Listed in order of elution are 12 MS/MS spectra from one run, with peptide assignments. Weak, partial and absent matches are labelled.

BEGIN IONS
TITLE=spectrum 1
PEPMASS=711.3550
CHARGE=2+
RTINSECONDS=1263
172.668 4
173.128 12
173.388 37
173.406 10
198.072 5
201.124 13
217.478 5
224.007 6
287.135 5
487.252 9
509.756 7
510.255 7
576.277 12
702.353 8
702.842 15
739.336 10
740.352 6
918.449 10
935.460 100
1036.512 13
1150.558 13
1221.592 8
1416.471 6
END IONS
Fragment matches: 576.277 is y5 | 739.336 is y6 | 935.460 is y8 | 1036.512 is y9 | 1150.558 is y10 | 1221.592 is y11 | 201.124 is b2 | 487.252 is b5 | 918.449 is y8-NH3 | 509.756 is y9-H2O²⁺ | 173.128 is a2 | 702.353 is parent-H2O²⁺ | 702.842 is parent-NH3²⁺ | 287.135 is int(ANT) | 510.255 is y9-H2O²⁺ isotope
Call: SLANTPVYSNNNK, 0.99
Modifications: none
Chemical formula: C60H96N18O22
Mass error: +0.6 ppm
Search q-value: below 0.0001
From protein: Periplasmic oligopeptide-binding protein (oppA, A0A0D8FXN5)
Peptide ends: one end was not made by the enzyme

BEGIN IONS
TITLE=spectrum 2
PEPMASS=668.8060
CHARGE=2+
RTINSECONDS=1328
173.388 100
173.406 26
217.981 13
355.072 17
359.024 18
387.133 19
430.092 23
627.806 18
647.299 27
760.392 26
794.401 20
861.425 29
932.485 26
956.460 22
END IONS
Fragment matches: 647.299 is y5 | 760.392 is y6 | 861.425 is y7 | 932.485 is y8 | 387.133 is b3-H2O
Call: EQM[+15.9949]ATLN[+0.9840]EVER, 0.85; alternatively none of these, 0.15
Modifications: oxidation on M3 and deamidation on N7
Chemical formula: C53H89N15O23S
Mass error: -0.1 ppm
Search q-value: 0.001
From protein: Trigger factor (tig, A0A0D8FY46)

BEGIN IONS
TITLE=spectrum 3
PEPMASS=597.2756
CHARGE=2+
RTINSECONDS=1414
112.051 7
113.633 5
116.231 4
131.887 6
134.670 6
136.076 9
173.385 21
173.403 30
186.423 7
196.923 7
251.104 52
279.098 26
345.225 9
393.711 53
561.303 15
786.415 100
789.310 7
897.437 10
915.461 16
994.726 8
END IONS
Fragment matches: 345.225 is y3 | 561.303 is y5 | 786.415 is y7 | 393.711 is y7²⁺ | 915.461 is y8 | 279.098 is b2 | 897.437 is y8-H2O | 251.104 is a2 | 136.076 is immonium Y
Call: DYEPQSELGR, 0.85; alternatively none of these, 0.15
Modifications: none
Chemical formula: C50H76N14O20
Mass error: +0.5 ppm
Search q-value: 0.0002
From protein: p-aminobenzoate N-oxygenase AurF (FEAC_14740, A0A0D8FUP8)
Peptide ends: one end was not made by the enzyme

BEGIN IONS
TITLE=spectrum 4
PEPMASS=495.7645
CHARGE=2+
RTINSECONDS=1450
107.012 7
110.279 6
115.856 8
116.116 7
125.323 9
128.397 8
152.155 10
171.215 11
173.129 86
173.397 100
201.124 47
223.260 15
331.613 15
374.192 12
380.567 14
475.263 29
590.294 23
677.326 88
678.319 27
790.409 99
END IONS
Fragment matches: 475.263 is y4 | 590.294 is y5 | 677.326 is y6 | 790.409 is y7 | 201.124 is b2 | 173.129 is a2
Call: SLLSN[+0.9840]SVNR, 0.98
Modifications: deamidation on N5
Chemical formula: C40H71N13O16
Mass error: +0.3 ppm
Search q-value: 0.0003
From protein: Uncharacterized protein (FEAC_29900, A0A0D8FPV0)

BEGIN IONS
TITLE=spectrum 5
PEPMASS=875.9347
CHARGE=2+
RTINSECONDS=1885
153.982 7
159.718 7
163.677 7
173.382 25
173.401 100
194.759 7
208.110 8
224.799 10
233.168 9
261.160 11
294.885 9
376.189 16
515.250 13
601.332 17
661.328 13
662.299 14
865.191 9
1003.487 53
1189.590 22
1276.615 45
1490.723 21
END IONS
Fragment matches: 661.328 is y6 | 1003.487 is y9 | 1189.590 is y11 | 1276.615 is y12 | 1490.723 is y14 | 261.160 is b2 | 376.189 is b3 | 233.168 is a2
Call: IFDVSSVNQ[+0.9840]VGSDQVR, 0.45; alternatively IFDVSSVN[+0.9840]QVGSDQVR, 0.45
The peaks do not settle the modification site.
From protein: Heme-binding protein A (hbpA, A0A0D8FTQ9)

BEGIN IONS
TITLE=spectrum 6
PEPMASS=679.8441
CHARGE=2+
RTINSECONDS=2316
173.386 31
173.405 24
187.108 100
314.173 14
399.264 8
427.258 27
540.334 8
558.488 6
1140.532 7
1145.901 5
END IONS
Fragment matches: 187.108 is y2 | 314.173 is b3 | 427.258 is b4 | 540.334 is b5
Call: LAELIGQSGSSEPA, 0.90
Modifications: none
Chemical formula: C57H95N15O23
Mass error: +0.8 ppm
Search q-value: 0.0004
From protein: Carbon monoxide dehydrogenase subunit G (CoxG) (FEAC_06330, A0A0D8FX17)
Peptide ends: one end was not made by the enzyme

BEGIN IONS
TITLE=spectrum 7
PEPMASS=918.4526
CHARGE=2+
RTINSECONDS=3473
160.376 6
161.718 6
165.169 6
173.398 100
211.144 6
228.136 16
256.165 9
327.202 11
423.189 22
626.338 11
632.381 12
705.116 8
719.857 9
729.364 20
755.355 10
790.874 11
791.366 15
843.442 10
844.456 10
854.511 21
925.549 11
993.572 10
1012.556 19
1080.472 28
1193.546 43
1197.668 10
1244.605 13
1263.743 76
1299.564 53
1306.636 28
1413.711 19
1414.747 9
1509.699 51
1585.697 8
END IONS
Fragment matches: 423.189 is y4 | 1299.564 is y12 | 1509.699 is y14 | 755.355 is y14²⁺ | 790.874 is y15²⁺ | 256.165 is b3 | 327.202 is b4 | 1413.711 is b14 | 228.136 is int(GVA)
Call: VGVAPLPTFSGHSYPGYS, 0.60; alternatively none of these, 0.40

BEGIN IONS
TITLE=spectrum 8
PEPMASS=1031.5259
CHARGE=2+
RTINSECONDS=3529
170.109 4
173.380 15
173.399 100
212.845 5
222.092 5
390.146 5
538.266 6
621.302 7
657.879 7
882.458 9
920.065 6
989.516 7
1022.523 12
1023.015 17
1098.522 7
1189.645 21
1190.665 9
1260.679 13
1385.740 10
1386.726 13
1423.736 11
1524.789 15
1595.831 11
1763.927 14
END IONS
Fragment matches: 989.516 is y9 | 1189.645 is y11 | 1260.679 is y12 | 1423.736 is y13 | 1524.789 is y14 | 1595.831 is y15 | 1763.927 is y17 | 882.458 is y17²⁺ | 538.266 is b6 | 621.302 is b7-H2O | 1022.523 is parent-H2O²⁺ | 1023.015 is parent-NH3²⁺
Call: PSNPAATYASLTENLSALNK, 0.90
Modifications: none
Chemical formula: C89H144N24O32
Mass error: -0.3 ppm
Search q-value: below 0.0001
From protein: Lipoprotein (FEAC_17750, A0A0D8FT10)
Peptide ends: one end was not made by the enzyme

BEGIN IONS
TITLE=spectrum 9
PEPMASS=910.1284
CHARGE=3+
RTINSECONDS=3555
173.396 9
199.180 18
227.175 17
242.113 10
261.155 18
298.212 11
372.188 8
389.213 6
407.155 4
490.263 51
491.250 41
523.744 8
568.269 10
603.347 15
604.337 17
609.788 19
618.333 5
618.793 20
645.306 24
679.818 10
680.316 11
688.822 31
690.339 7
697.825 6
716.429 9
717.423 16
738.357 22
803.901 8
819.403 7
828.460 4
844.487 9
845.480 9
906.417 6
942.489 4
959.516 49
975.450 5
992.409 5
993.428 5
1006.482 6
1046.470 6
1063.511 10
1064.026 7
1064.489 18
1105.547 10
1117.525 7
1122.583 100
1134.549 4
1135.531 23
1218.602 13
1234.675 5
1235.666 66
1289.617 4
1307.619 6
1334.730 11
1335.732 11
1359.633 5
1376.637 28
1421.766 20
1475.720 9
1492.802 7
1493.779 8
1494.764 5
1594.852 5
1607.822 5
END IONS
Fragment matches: 261.155 is y2 | 389.213 is y3 | 490.263 is y4 | 603.347 is y5 | 716.429 is y6 | 845.480 is y7 | 959.516 is y8 | 1122.583 is y9 | 1235.666 is y10 | 618.333 is y10²⁺ | 1334.730 is y11 | 1421.766 is y12 | 1492.802 is y13 | 1134.549 is y21²⁺ | 227.175 is b2 | 298.212 is b3 | 690.339 is b6 | 906.417 is b8 | 1064.489 is b10 | 1135.531 is b11 | 1307.619 is b13 | 372.188 is y3-NH3 | 828.460 is y7-NH3 | 942.489 is y8-NH3 | 1105.547 is y9-NH3 | 975.450 is b9-H2O | 1046.470 is b10-H2O | 1117.525 is b11-H2O | 1289.617 is b13-H2O | 1376.637 is b14-H2O | 1475.720 is b15-H2O | 199.180 is a2 | 407.155 is int(YNQ[+0.9840]) | 1335.732 is y11 isotope
Call: LIAYNDQ[+0.9840]SSAATASVLYNQ[+0.9840]LITQNK, 0.60; alternatively LIAYNDQ[+0.9840]SSAATASVLYN[+0.9840]QLITQNK, 0.20; alternatively LIAYN[+0.9840]DQSSAATASVLYNQ[+0.9840]LITQNK, 0.10
The peaks do not settle the modification site.
From protein: Leucine-specific-binding protein (livK, A0A0D8FQH3)

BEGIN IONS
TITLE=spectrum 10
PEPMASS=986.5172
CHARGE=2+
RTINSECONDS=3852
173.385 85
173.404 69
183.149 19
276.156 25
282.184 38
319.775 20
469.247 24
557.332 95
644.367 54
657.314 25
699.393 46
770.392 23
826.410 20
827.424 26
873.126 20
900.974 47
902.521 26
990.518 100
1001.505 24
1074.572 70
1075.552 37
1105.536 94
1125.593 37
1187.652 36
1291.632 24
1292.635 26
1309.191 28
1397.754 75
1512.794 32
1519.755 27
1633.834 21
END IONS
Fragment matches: 276.156 is y3 | 557.332 is y6 | 644.367 is y7 | 657.314 is b6 | 770.392 is b7 | 827.424 is b8
Call: LLDEEGIGLTTWSPLASGL, 0.90
Modifications: none
Chemical formula: C89H142N20O30
Mass error: -0.1 ppm
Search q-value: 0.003
From protein: L-glyceraldehyde 3-phosphate reductase (gpr1, A0A0D8FWV0)
Peptide ends: one end was not made by the enzyme

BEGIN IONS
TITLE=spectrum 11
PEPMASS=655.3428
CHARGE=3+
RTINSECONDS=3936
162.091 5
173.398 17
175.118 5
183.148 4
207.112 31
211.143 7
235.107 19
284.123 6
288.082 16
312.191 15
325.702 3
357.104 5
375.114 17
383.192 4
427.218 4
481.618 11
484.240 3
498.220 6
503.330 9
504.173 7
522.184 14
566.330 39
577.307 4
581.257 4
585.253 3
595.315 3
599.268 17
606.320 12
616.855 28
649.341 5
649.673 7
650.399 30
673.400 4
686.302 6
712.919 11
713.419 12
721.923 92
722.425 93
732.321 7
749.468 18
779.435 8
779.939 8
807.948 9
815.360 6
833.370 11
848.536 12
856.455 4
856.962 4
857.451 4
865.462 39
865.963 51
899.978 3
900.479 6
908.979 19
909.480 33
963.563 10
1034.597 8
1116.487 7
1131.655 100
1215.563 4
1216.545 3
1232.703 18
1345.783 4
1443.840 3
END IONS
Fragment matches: 175.118 is y1 | 503.330 is y4 | 650.399 is y5 | 325.702 is y5²⁺ | 749.468 is y6 | 848.536 is y7 | 963.563 is y8 | 1034.597 is y9 | 1131.655 is y10 | 566.330 is y10²⁺ | 1232.703 is y11 | 616.855 is y11²⁺ | 1345.783 is y12 | 673.400 is y12²⁺ | 721.923 is y13²⁺ | 779.435 is y14²⁺ | 807.948 is y15²⁺ | 865.462 is y16²⁺ | 577.307 is y16³⁺ | 908.979 is y17²⁺ | 606.320 is y17³⁺ | 235.107 is b2 | 522.184 is b5 | 732.321 is b7 | 833.370 is b8 | 1116.487 is b11 | 1215.563 is b12 | 712.919 is y13-H2O²⁺ | 856.455 is y16-H2O²⁺ | 899.978 is y17-H2O²⁺ | 504.173 is b5-H2O | 815.360 is b8-H2O | 207.112 is a2 | 649.341 is parent-H2O³⁺ | 649.673 is parent-NH3³⁺ | 183.148 is int(PL-CO) | 211.143 is int(PL) | 284.123 is int(PAD) | 288.082 is int(N[+0.9840]GD) | 312.191 is int(PLT) | 375.114 is int(SN[+0.9840]GD) | 383.192 is int(GDPL) | 427.218 is int(DPLT) | 713.419 is y13-H2O²⁺ isotope | 722.425 is y13²⁺ isotope | 779.939 is y14²⁺ isotope | 856.962 is y16-H2O²⁺ isotope | 865.963 is y16²⁺ isotope | 900.479 is y17-H2O²⁺ isotope | 909.480 is y17²⁺ isotope
Call: FSN[+0.9840]GDPLTPADVVFSLKR, 0.99
Modifications: deamidation on N3
Chemical formula: C89H138N22O28
Mass error: +0.8 ppm
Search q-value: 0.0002
From protein: Heme-binding protein A (hbpA, A0A0D8FTQ9)

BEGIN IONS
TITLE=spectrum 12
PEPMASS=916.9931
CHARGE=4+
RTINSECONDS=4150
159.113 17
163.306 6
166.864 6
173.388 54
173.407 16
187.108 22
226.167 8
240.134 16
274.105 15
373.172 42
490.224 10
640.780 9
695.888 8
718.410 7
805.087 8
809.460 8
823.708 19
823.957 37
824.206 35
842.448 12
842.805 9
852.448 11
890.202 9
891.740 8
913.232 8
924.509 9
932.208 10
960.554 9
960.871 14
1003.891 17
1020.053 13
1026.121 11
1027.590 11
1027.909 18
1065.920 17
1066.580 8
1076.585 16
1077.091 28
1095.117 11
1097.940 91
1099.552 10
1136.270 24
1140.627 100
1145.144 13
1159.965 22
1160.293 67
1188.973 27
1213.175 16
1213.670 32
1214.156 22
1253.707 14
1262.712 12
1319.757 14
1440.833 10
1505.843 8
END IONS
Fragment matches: 490.224 is y4 | 1140.627 is y10 | 1253.707 is y11 | 695.888 is y12²⁺ | 924.509 is y17²⁺ | 1095.117 is y20²⁺ | 1213.175 is y22²⁺ | 1262.712 is y23²⁺ | 960.554 is y26³⁺ | 1097.940 is y30³⁺ | 1136.270 is y31³⁺ | 1159.965 is y32³⁺ | 1188.973 is y33³⁺ | 187.108 is b2 | 373.172 is b4 | 240.134 is b3-H2O | 159.113 is a2 | 274.105 is int(SAD) | 1160.293 is y32³⁺ isotope | 1213.670 is y22²⁺ isotope
Call: VSADPDAELEIVHVDLLTGSVLHLPVIEIVGEER isolated at M+1, 0.90
Modifications: none
Chemical formula: C163H267N41O54
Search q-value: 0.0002
From protein: FeS cluster assembly protein SufD (sufD, A0A0D8FYZ7)

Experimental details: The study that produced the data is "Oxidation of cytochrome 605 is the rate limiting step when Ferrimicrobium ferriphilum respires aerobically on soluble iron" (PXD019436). The sample was prepared from Ferrimicrobium acidiphilum DSM 19497. Experimental condition: run type: fraction series; strain: DSM 19497; material: cells; fraction: basic reverse phase fraction 01. Enzyme used for proteolysis: trypsin. Measured on Orbitrap Fusion (HCD).